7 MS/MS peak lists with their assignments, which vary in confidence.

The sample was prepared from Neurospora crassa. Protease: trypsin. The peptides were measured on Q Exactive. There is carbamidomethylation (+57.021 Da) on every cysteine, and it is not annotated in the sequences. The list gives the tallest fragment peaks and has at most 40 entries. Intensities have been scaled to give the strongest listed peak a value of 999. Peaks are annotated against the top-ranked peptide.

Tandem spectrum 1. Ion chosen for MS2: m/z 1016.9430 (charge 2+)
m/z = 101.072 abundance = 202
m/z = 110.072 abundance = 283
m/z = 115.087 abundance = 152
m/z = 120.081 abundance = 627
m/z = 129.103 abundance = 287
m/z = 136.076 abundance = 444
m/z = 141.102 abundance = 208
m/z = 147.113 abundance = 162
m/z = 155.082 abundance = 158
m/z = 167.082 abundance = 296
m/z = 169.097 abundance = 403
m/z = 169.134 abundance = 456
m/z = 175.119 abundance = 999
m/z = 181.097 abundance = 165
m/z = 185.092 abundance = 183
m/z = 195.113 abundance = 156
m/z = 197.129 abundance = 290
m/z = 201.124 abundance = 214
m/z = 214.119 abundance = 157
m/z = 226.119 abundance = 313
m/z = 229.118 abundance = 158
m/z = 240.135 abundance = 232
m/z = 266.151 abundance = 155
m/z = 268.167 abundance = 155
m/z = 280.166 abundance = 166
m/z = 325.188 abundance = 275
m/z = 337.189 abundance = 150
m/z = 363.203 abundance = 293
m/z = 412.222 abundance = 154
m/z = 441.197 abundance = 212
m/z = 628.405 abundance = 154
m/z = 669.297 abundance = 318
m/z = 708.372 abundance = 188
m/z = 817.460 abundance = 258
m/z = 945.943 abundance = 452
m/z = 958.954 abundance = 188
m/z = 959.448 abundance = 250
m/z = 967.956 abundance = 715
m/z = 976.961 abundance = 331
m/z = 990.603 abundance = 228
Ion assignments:
- y1 +R, 175.119
- y5, 669.297
- precursor-H3PO4++, 967.956
- H immonium, 110.072
- F immonium, 120.081
- Y immonium, 136.076
Candidates, best first:
1. AFNHRTS(ph)VEIESEYDR [less likely, 25%]
2. AFNHRTSVEIES(ph)EYDR [less likely, 15%]
3. AFNHRT(ph)SVEIESEYDR [less likely, 10%]
4. another sequence or form [about even, 50%]
Positional isomers that this scan does not fully resolve.

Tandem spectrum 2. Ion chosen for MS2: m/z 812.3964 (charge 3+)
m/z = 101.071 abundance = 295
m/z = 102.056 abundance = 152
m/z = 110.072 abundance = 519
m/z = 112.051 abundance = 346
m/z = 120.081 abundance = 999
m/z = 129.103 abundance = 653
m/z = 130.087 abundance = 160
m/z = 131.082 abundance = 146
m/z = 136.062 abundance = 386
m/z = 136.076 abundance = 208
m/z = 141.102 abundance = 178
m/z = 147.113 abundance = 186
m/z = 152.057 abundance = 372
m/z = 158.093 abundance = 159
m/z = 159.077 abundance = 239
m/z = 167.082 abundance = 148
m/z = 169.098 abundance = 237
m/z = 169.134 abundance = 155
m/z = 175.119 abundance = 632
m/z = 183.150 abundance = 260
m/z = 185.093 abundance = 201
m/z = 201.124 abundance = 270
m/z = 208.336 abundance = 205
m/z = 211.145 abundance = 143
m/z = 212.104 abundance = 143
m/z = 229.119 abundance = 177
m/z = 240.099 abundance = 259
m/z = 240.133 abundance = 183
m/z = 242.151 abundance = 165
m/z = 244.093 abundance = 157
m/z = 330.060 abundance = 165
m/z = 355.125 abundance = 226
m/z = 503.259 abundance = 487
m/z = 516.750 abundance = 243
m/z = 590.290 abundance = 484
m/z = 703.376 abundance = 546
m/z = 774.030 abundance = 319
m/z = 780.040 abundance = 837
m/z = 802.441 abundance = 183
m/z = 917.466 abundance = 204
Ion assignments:
- y1 +R, 175.119
- y5, 503.259
- y6 +S, 590.290
- y7 +L, 703.376
- y8 +V, 802.441
- y9 +D, 917.466
- b2 +SA, 159.077
- y1-NH3, 158.093
- a2, 131.082
- Q immonium, 101.071
- E immonium, 102.056
Candidates, best first:
1. SASS(ph)PLGQLQLVEQDVLSPSGSR [more likely than not, 70%]
2. SAS(ph)SPLGQLQLVEQDVLSPSGSR [less likely, 20%]
3. another sequence or form [less likely, 10%]
Positional isomers that this scan does not fully resolve.

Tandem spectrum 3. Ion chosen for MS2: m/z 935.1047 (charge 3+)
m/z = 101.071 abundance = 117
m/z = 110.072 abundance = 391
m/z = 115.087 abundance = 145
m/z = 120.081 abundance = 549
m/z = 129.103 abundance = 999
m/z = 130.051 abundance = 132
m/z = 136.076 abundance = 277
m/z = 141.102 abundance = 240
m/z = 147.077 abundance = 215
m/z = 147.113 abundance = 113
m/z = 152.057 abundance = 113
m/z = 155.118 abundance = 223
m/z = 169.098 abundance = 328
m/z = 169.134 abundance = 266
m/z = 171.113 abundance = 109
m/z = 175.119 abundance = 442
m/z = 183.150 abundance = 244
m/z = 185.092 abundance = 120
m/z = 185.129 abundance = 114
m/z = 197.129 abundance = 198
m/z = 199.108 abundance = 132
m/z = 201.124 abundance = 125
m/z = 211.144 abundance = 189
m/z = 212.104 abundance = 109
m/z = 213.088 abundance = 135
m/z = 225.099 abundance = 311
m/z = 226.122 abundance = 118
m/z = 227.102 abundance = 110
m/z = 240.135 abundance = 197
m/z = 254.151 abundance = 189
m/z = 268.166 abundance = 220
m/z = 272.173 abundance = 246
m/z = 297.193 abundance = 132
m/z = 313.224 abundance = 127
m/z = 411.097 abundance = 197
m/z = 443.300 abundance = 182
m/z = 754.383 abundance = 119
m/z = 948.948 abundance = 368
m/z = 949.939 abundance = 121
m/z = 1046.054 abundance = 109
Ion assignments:
- y1 +R, 175.119
- y6, 754.383
- y17++, 948.948
- b3 +KIA, 313.224
- b4-NH3++, 197.129
- H immonium, 110.072
- F immonium, 120.081
Candidates, best first:
1. KIAPTNTT(ph)PTEGRGPAFDDEELHAR [less likely, 35%]
2. KIAPT(ph)NTTPTEGRGPAFDDEELHAR [less likely, 15%]
3. KIAPTNT(ph)TPTEGRGPAFDDEELHAR [less likely, 10%]
4. another sequence or form [about even, 40%]
Positional isomers that this scan does not fully resolve.

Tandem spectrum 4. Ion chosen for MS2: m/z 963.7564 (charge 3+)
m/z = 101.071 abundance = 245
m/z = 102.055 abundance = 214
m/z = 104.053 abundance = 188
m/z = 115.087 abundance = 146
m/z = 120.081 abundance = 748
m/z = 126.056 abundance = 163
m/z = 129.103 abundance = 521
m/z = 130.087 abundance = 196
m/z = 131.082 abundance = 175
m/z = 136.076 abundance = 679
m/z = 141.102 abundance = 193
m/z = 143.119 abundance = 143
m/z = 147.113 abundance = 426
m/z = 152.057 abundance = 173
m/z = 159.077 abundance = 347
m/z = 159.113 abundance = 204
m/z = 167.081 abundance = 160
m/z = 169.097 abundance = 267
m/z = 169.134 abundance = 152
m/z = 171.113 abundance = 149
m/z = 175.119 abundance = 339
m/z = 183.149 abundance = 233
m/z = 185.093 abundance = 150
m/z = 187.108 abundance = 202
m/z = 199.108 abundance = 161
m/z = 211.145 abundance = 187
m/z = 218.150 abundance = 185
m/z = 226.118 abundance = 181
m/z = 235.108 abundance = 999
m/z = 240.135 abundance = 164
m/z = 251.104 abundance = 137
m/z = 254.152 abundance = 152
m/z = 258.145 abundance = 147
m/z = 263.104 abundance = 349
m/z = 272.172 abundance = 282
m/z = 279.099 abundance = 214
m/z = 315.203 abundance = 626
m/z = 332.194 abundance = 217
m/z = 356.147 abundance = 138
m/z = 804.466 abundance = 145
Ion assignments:
- y1 +K, 147.113
- y2 +A, 218.150
- y3 +P, 315.203
- b2 +DF, 263.104
- y1-H2O, 129.103
- y1-NH3, 130.087
- a2, 235.108
- int PEE, 356.147
- Q immonium, 101.071
- E immonium, 102.055
- F immonium, 120.081
Candidates, best first:
1. DFST(ph)PEESFEEVGLNDDKQQAQPAK [about even, 40%]
2. DFS(ph)TPEESFEEVGLNDDKQQAQPAK [less likely, 10%]
3. DFSTPEES(ph)FEEVGLNDDKQQAQPAK [less likely, 5%]
4. another sequence or form [about even, 45%]
Positional isomers that this scan does not fully resolve.

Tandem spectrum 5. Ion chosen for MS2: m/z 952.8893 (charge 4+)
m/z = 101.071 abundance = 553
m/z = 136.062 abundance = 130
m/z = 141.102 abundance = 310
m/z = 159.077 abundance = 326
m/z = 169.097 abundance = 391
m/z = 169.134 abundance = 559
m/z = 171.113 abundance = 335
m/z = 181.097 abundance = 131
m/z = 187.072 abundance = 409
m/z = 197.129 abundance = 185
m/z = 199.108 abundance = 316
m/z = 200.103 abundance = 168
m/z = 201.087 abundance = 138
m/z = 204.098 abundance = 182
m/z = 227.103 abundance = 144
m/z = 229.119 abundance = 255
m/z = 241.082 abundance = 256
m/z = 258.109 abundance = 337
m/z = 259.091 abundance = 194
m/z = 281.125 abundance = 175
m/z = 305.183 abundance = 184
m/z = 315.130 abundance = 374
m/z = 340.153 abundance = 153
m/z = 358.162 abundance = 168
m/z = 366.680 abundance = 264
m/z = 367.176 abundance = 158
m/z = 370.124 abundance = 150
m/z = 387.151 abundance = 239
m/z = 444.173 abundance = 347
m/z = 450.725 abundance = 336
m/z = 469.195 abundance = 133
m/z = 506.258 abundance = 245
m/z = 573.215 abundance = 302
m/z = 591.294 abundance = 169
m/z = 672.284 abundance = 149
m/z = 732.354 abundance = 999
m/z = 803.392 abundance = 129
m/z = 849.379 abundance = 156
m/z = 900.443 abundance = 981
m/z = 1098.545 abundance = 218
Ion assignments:
- y3 +GTK, 305.183
- y5 +SN, 506.258
- y7 +PE, 732.354
- y7++, 366.680
- y8 +A, 803.392
- y9 +P, 900.443
- y9++, 450.725
- y11 +PT, 1098.545
- b2 +DA, 187.072
- b3 +Q, 315.130
- b4 +E, 444.173
- b5 +E, 573.215
- b6 +V, 672.284
- y12-H3PO4++, 591.294
- a2, 159.077
- int AP-CO, 141.102
- int AP, 169.097
- int PV-CO, 169.134
- int PT-CO, 171.113
- int PT-H2O, 181.097
- int PV, 197.129
- int PT, 199.108
- int AQ, 200.103
- int EA, 201.087
- int PE, 227.103
- int EV, 229.119
- int EE-H2O, 241.082
- int QE, 258.109
- int EE, 259.091
- int EEV-H2O, 340.153
- int EEV, 358.162
- int QEE, 387.151
- Q immonium, 101.071
Candidates, best first:
1. DAQEEVEAPVPEDS(ph)HNADETAGSAT(ph)PTPAPESNGTK [about even, 40%]
2. DAQEEVEAPVPEDSHNADET(ph)AGSAT(ph)PTPAPESNGTK [less likely, 25%]
3. DAQEEVEAPVPEDSHNADETAGS(ph)AT(ph)PTPAPESNGTK [less likely, 25%]
4. another sequence or form [less likely, 10%]
Positional isomers that this scan does not fully resolve.

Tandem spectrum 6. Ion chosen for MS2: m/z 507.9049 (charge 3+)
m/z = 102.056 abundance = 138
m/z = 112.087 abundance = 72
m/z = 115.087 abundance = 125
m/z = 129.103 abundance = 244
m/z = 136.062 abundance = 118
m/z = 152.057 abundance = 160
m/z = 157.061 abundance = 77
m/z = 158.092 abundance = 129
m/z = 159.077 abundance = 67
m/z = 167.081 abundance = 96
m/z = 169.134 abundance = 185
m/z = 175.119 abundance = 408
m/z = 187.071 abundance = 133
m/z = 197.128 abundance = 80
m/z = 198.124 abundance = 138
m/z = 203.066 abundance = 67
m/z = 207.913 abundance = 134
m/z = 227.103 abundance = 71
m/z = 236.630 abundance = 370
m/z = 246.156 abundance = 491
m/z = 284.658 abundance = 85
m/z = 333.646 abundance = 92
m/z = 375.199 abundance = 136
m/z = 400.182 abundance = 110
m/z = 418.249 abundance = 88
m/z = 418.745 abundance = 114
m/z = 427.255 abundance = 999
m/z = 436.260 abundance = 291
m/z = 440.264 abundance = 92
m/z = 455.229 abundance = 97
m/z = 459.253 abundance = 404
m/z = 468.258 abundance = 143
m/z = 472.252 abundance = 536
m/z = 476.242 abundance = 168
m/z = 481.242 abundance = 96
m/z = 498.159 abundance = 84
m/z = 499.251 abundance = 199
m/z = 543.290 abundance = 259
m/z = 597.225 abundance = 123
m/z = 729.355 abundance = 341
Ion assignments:
- y1 +R, 175.119
- y2 +A, 246.156
- y3 +E, 375.199
- y4 +P, 472.252
- y4++, 236.630
- y5 +A, 543.290
- y7 +GE, 729.355
- b2 +SD, 203.066
- b4 +S(ph)K, 498.159
- b5 +V, 597.225
- y1-NH3, 158.092
- y4-NH3, 455.229
- b4-H3PO4, 400.182
- b5-H3PO4, 499.251
- int GE-CO, 159.077
- int VP-CO, 169.134
- int GE, 187.071
- int VP, 197.128
- int PE, 227.103
- E immonium, 102.056
- R-NH3 immonium, 112.087
Candidates, best first:
1. SDS(ph)KVPVGEAPEAR [highly likely, 90%]
2. S(ph)DSKVPVGEAPEAR [less likely, 10%]
Positional isomers that this scan does not fully resolve.
Modifications: phosphorylation on S3; Precursor mass error: +3.7 ppm; Intensity explained: 53%; Cleavages seen: 9 of 13

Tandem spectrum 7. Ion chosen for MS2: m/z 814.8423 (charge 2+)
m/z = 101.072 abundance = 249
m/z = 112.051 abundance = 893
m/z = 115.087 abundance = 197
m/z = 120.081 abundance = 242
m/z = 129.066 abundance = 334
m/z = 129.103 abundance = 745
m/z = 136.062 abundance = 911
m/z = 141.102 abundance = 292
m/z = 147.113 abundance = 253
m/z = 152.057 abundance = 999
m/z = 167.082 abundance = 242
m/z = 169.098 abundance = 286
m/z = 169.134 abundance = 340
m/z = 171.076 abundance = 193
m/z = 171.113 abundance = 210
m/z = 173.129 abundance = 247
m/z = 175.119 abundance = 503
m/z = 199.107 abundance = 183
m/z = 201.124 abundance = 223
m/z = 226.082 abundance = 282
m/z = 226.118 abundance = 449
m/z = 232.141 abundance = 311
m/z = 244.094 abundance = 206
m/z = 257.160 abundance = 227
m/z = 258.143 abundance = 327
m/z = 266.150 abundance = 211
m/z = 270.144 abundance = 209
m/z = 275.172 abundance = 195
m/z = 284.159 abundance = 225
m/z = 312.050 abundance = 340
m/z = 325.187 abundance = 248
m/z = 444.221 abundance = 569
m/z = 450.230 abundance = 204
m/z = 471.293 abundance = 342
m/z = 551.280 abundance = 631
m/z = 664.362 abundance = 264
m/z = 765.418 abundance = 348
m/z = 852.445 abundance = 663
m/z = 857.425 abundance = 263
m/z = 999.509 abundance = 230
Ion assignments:
- y1 +R, 175.119
- y4 +TSS, 450.230
- y5 +T, 551.280
- y6 +I, 664.362
- y7 +T, 765.418
- y8 +S, 852.445
- y9 +F, 999.509
- b3-H2O, 244.094
- F immonium, 120.081
Candidates, best first:
1. SSSSS(ph)NFSTITTSSR [less likely, 30%]
2. SSSS(ph)SNFSTITTSSR [less likely, 25%]
3. SSS(ph)SSNFSTITTSSR [less likely, 15%]
4. SS(ph)SSSNFSTITTSSR [less likely, 10%]
5. another sequence or form [less likely, 20%]
Positional isomers that this scan does not fully resolve.